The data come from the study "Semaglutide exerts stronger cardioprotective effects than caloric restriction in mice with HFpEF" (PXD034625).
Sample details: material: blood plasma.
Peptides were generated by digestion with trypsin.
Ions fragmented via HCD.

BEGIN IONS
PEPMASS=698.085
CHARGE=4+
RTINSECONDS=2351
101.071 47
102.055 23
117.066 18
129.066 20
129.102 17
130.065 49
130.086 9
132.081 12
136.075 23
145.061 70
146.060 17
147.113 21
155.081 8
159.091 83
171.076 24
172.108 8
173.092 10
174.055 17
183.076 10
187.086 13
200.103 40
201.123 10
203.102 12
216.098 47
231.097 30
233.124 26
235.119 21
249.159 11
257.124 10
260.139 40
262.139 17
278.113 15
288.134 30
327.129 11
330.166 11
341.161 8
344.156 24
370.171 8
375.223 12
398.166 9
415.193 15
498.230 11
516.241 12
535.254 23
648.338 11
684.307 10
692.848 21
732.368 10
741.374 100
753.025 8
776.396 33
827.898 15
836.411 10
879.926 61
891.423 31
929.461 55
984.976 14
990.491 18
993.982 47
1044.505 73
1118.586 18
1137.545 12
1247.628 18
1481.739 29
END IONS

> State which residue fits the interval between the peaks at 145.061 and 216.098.
gap=71.037; residue=alanine (A); residue mass=71.037

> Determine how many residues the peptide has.
The peptide is 25 residues long.

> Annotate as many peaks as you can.
101.071 immonium Q | 102.055 immonium E | 117.066 a2 | 129.066 internal GA | 129.102 y1-18 | 130.086 y1-17 | 145.061 b2 | 147.113 y1 | 155.081 internal AT-18 | 159.091 immonium W | 172.108 internal AQ-28 | 173.092 internal AT | 200.103 internal AQ | 203.102 internal TE-28 | 216.098 b3 | 231.097 internal TE | 235.119 internal PH | 257.124 internal GAQ | 260.139 internal TW-28 | 262.139 y2 | 278.113 internal SW[+3.9949] | 288.134 internal TW | 327.129 b4-17 | 330.166 internal TEV | 344.156 b4 | 375.223 y3 | 398.166 b5-17 | 415.193 b5 | 498.230 b6-18 | 516.241 b6 | 535.254 y4 | 648.338 y5 | 684.307 b7-18 | 692.848 y12^2 | 732.368 y13-18^2 | 741.374 y13^2 | 776.396 y7 | 827.898 y14-17^2 | 836.411 y14^2 | 879.926 y15^2 | 891.423 y8 | 929.461 y16^2 | 984.976 y17-18^2 | 990.491 y9 | 993.982 y17^2 | 1044.505 y18^2 | 1118.586 y10 | 1137.545 y19^2 | 1247.628 y11 | 1481.739 y13

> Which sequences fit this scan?
SGAQATWTEVSW[+3.9949]PHEKVDGALC[+57.0215]LDK
Match confidence: 0.90

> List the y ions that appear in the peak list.
y1, y2, y3, y4, y5, y7, y8, y9, y10, y11, y12, y13, y14, y15, y16, y17, y18 and y19.

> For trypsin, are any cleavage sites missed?
Count: 1. Location: after K16.

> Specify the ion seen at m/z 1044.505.
It is y18^2 at m/z 1044.505: the last 18 residues (TEVSWPHEKVDGALCLDK), charge 2+.

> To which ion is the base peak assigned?
For m/z 741.374, the assignment is y13^2: the last 13 residues (PHEKVDGALCLDK), charge 2+.